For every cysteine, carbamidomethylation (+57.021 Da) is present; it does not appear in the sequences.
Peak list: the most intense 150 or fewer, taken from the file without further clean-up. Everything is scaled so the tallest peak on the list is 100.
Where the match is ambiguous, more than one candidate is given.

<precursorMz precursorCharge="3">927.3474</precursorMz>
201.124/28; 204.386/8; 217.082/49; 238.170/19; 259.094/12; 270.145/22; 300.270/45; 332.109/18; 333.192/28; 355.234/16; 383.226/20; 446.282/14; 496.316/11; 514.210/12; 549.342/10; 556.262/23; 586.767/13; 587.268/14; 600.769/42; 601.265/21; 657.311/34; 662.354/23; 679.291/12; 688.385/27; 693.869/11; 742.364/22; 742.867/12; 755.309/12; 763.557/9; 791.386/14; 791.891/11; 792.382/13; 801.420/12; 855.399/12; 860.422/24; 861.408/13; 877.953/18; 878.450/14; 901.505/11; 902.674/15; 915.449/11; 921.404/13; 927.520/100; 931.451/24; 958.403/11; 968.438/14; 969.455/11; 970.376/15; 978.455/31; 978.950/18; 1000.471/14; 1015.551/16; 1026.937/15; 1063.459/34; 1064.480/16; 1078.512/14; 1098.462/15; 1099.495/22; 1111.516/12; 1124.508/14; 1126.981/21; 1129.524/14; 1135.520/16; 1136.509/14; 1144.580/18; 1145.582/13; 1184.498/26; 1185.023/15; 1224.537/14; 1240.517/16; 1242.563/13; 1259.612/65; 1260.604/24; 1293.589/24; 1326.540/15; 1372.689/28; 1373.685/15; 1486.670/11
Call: SEDSLLRNS(+79.97)DEEES(+79.97)AS(+79.97)ESELWK, moderate, 75%; SEDS(+79.97)LLRNSDEEES(+79.97)AS(+79.97)ESELWK, very low, 15%
The site of the modification is ambiguous.
Source protein: Protein FRA10AC1 (FRA10AC1, Q70Z53) | Location: 270-291 | Protein's organism: Homo sapiens
Annotation (top candidate):
m/z 217.082: b2
m/z 332.109: b3
m/z 333.192: y2
m/z 446.282: y3
m/z 514.210: b5-H2O
m/z 662.354: y5
m/z 679.291: b12-H3PO4 2+
m/z 791.386: y6
m/z 801.420: b7
m/z 860.422: y7-H3PO4
m/z 915.449: b8
m/z 931.451: y8-H3PO4
m/z 958.403: y7
m/z 1098.462: y9-H3PO4
m/z 1099.495: b10-H3PO4
m/z 1326.540: b11

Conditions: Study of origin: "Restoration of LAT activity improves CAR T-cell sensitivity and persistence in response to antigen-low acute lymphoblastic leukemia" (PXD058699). Taxonomy: Homo sapiens. Cleaved with trypsin. Mass spectrometer Q Exactive HF-X, fragmentation HCD.